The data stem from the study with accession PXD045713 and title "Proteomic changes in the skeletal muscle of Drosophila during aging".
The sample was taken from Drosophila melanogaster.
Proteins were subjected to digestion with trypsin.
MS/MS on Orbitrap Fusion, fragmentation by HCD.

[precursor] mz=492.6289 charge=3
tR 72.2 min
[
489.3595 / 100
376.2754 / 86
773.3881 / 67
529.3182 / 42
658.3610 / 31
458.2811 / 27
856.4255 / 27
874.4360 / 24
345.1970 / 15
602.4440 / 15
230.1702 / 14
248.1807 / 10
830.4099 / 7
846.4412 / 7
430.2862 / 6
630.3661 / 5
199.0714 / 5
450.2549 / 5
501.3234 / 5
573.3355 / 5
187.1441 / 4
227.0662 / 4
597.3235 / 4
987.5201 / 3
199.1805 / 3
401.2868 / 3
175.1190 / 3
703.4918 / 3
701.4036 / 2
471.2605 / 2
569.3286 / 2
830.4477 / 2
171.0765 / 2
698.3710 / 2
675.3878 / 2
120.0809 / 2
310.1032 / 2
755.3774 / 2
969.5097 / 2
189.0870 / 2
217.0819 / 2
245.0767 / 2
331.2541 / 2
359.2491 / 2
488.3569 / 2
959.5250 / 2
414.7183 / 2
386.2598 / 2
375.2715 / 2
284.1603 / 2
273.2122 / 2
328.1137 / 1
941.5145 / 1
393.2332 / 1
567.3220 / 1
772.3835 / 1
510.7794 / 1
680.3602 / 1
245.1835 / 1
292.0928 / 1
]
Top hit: [TMT6plex]-DLAEDTLIK[TMT6plex] [firm, 99%]
PTMs: a TMT 6/10/11-plex tag on the N-terminus and a TMT 6/10/11-plex tag on K9; Elemental formula: C60[13C]8H116N12[15N]2O21; Precursor mass error: +0.0 ppm; Explained intensity: 85%; Cleavages seen: 8 of 8; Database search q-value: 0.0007; Organism: Drosophila melanogaster
Peaks accounted for: 189.0870 (internal DT-CO); 199.0714 (internal DT-H2O); 217.0819 (internal DT); 227.0662 (internal ED-H2O); 230.1702 (cleaved tag); 245.0767 (internal ED); 245.1835 (y2++); 345.1970 (b1); 359.2491 (y1-NH3); 376.2754 (y1); 430.2862 (a2); 458.2811 (b2); 489.3595 (y2); 501.3234 (a3); 529.3182 (b3); 602.4440 (y3); 630.3661 (a4); 658.3610 (b4); 703.4918 (y4); 755.3774 (b5-H2O); 773.3881 (b5); 846.4412 (a6); 856.4255 (b6-H2O); 874.4360 (b6); 959.5250 (a7); 969.5097 (b7-H2O); 987.5201 (b7)